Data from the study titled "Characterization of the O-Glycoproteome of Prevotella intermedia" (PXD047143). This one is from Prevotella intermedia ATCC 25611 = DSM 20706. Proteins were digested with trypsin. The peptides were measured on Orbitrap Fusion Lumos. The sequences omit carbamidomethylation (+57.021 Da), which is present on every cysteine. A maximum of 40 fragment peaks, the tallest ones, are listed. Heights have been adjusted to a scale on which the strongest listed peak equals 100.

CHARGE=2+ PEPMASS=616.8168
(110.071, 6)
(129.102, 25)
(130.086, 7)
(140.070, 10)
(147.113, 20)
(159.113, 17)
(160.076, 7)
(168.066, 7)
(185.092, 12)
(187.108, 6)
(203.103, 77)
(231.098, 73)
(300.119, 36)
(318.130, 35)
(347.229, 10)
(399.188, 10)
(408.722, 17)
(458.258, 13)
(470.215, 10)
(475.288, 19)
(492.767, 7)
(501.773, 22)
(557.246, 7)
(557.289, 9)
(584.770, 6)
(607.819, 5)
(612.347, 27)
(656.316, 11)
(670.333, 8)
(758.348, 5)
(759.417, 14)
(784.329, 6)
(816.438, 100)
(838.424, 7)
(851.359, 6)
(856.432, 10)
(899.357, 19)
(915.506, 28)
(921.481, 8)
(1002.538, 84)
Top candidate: TESVGFHQSLK (0.99)
Modifications: none; Formula: C54H85N15O18; Theoretical neutral mass: 1231.6197 Da; Backbone bonds with an ion: 8 of 10; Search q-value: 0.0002; Measured neutral mass: 1231.619 Da; Termini: one end was not made by the enzyme; Order taken from the database: T1-E2, S9-L10
Peak identities: y(7) 816.438 | y(9) 1002.538 | a(2) 203.103 | b(2) 231.098 | b(3)-H2O 300.119 | b(3) 318.130 | y(8) 915.506 | y(5) 612.347 | y(1)-H2O 129.102 | y(9)(2+) 501.773 | y(1) 147.113 | y(4) 475.288 | y(7)(2+) 408.722 | int(SV-CO) 159.113 | y(6) 759.417 | y(8)(2+) 458.258 | b(4)-H2O 399.188 | y(3) 347.229 | int(GFHQ) 470.215 | y(10)-H2O(2+) 557.289 | y(9)-H2O(2+) 492.767 | y(1)-NH3 130.086 | imm. H 110.071 | int(SV) 187.108 | p-H2O(2+) 607.819 | b(7) 758.348